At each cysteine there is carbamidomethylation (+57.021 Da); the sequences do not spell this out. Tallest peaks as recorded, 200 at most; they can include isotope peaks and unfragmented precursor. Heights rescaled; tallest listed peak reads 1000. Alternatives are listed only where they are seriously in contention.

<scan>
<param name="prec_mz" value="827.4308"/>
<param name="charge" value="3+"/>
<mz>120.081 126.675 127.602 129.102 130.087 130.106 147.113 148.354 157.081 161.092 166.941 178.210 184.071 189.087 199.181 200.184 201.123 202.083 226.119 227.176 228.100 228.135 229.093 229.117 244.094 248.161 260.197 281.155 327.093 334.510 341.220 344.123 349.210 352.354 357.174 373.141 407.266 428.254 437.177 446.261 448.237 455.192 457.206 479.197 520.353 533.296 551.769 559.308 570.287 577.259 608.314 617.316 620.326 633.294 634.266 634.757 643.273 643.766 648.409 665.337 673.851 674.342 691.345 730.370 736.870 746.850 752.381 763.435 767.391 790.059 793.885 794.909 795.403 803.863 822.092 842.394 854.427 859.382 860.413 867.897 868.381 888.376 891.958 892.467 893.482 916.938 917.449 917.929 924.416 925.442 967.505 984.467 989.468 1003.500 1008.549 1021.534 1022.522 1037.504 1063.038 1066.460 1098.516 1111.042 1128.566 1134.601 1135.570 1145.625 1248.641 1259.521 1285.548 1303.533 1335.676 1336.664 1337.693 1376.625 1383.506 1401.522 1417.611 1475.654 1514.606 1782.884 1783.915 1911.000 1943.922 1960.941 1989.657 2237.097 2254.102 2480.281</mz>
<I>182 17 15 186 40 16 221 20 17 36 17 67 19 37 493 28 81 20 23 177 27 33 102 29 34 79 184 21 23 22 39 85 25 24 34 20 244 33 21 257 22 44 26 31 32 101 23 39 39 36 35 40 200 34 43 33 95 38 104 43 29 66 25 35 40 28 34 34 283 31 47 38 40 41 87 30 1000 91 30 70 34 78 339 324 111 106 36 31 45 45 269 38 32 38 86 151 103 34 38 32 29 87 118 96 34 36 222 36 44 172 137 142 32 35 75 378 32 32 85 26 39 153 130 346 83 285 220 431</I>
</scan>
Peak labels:
y1 147.113
y2 260.197
y3 407.266
y4 520.353
y5 648.409
y6 763.435
y8 1021.534
y9 1134.601
y10 1248.641
y11 1335.676
y12 2+ 736.870
y13 2+ 793.885
y15 1782.884
y15 2+ 891.958
y16 1911.000
y19 2254.102
b2 227.176
b3 341.220
b5 570.287
b9 1008.549
b10 1145.625
b12 2+ 673.851
b14 2+ 794.909
b16 2+ 916.938
b17 1960.941
b18 2+ 1037.504
b19 2+ 1111.042
y1-H2O 129.102
y1-NH3 130.087
y8-H2O 1003.500
y19-NH3 2237.097
b10-NH3 1128.566
b11-NH3 2+ 608.314
b12-NH3 2+ 665.337
b17-NH3 1943.922
a2 199.181
parent 2480.281
int(SN-H2O) 184.071
int(SN) 202.083
int(LN) 228.135
int(NN) 229.093
int(DQ) 244.094
int(NND) 344.123
int(NLE) 357.174
int(LNND) 457.206
imm(F) 120.081
y1-H2O isotope 130.106
a2 isotope 200.184
b14 2+ isotope 795.403
y15 2+ isotope 892.467
Possible peptides:
  LLNNDKPVNHSNLEEDQLFLK (confidence 99%)
Elemental formula: C109H174N30O36
Calculated monoisotopic mass: 2479.2707 Da
Intensity explained: 51%
Protein match: TraB domain-containing protein-like isoform X1 (LOC113502538, A0A7E5WIH9)
Protein's organism: Trichoplusia ni
Neutral mass: 2479.271 Da
Order not shown by the fragments: N4-D5, P7-V8

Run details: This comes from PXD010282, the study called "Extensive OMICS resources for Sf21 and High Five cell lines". Species in the dataset: Spodoptera frugiperda and Trichoplusia ni. Experimental condition: strain: High Five; material: cells; extract: tryptic peptides, high pH reversed-phase prefractionated; method: MaxQuant Andromeda peak list, HCD FTMS. Digested with trypsin. Multiply charged fragments may be listed at their singly charged m/z, since the data were charge-deconvoluted.